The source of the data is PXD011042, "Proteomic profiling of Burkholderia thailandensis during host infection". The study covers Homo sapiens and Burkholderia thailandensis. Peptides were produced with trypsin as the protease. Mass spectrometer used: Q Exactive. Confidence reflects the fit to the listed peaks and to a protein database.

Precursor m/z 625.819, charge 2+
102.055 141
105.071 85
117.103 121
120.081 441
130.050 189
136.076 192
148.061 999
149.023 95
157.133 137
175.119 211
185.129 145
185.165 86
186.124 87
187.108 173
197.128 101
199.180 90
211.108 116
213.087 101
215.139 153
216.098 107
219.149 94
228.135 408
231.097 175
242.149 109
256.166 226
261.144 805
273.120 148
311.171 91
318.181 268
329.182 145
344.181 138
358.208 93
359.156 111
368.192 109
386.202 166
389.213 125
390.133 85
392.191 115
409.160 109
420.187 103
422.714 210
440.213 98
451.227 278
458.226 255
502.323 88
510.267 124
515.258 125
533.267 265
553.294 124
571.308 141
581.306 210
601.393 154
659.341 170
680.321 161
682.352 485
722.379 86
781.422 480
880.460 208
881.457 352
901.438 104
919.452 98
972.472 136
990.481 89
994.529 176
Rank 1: VQTEIFGSGALE
Match confidence: very strong
Modified residues: none; Intensity explained: 47%; Bonds covered: 8 of 11; From protein: Flavohemoprotein (hmp, A0AAW9CWL4); Stretches of unproven order: V1-Q2, G7-G9
Explained peaks:
102.055 141 immonium E
105.071 85 ?
117.103 121 ?
120.081 441 immonium F
130.050 189 y1-H2O
136.076 192 ?
148.061 999 y1
149.023 95 ?
157.133 137 ?
175.119 211 ?
185.129 145 ?
185.165 86 ?
186.124 87 ?
187.108 173 ?
197.128 101 ?
199.180 90 ?
211.108 116 b2-NH3
213.087 101 ?
215.139 153 ?
216.098 107 int. SGA
219.149 94 ?
228.135 408 b2
231.097 175 ?
242.149 109 int. GAL
256.166 226 ?
261.144 805 y2
273.120 148 int. GSGA
311.171 91 b3-H2O
318.181 268 int. IFG
329.182 145 b3
344.181 138 int. TEI
358.208 93 ?
359.156 111 int. QTE
368.192 109 ?
386.202 166 ?
389.213 125 ?
390.133 85 ?
392.191 115 ?
409.160 109 ?
420.187 103 ?
422.714 210 ?
440.213 98 b4-H2O
451.227 278 ?
458.226 255 b4
502.323 88 ?
510.267 124 ?
515.258 125 ?
533.267 265 y6
553.294 124 b5-H2O
571.308 141 b5
581.306 210 ?
601.393 154 ?
659.341 170 ?
680.321 161 y7
682.352 485 ?
722.379 86 ?
781.422 480 ?
880.460 208 ?
881.457 352 ?
901.438 104 b9-H2O
919.452 98 b9
972.472 136 b10-H2O
990.481 89 b10
994.529 176 ?